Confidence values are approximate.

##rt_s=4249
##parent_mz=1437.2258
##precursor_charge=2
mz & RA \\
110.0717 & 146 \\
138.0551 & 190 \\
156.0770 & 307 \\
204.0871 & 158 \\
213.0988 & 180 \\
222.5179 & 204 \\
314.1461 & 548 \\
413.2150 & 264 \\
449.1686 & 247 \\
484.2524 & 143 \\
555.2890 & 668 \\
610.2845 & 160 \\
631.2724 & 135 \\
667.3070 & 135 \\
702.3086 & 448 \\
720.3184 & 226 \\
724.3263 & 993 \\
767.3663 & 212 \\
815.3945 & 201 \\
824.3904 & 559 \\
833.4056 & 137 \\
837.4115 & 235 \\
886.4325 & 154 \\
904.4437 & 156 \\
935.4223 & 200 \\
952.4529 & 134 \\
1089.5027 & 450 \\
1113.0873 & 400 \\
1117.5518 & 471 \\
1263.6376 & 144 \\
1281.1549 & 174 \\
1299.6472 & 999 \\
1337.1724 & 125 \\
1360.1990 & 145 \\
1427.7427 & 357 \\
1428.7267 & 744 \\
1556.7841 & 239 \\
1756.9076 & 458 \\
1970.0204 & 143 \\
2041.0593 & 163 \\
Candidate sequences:
1. SIFGEDALANVSIEKPIHQGPDAAVTGH | confident
Mods: none
Formula: C126H197N35O42
Theoretical neutral mass: 2872.4355 Da
Error: +0.5 ppm
Share of listed intensity explained: 80%
Source protein: Coatomer subunit beta (COPB1, P53618)
Position in protein: 899-926
Measured neutral mass: 2872.437 Da
Marked peaks: 1299.6472 = y13, 1428.7267 = precursor-NH3 2+, 555.2890 = y6, 824.3904 = y9, 314.1461 = y3, 1117.5518 = b11, 1756.9076 = y17, 1089.5027 = y11, 702.3086 = b7-H2O, 1113.0873 = y22 2+, 1427.7427 = y14, 156.0770 = y1, 413.2150 = y4, 449.1686 = int(FGED), 1556.7841 = y15, 720.3184 = b7, 767.3663 = y8, 815.3945 = b8-H2O, 935.4223 = y10-NH3, 213.0988 = y2, 2041.0593 = y20, 904.4437 = b9, 886.4325 = b9-H2O, 110.0717 = H immonium, 1263.6376 = y25 2+, 1970.0204 = y19, 484.2524 = y5, 833.4056 = b8, 631.2724 = b6-H2O, 952.4529 = y10, 1337.1724 = y26 2+

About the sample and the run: The sample originates from Homo sapiens. Recorded for this sample: material: kidney tissue; method: LC-MS/MS, Q Exactive HF. Fragmentation was done with HCD.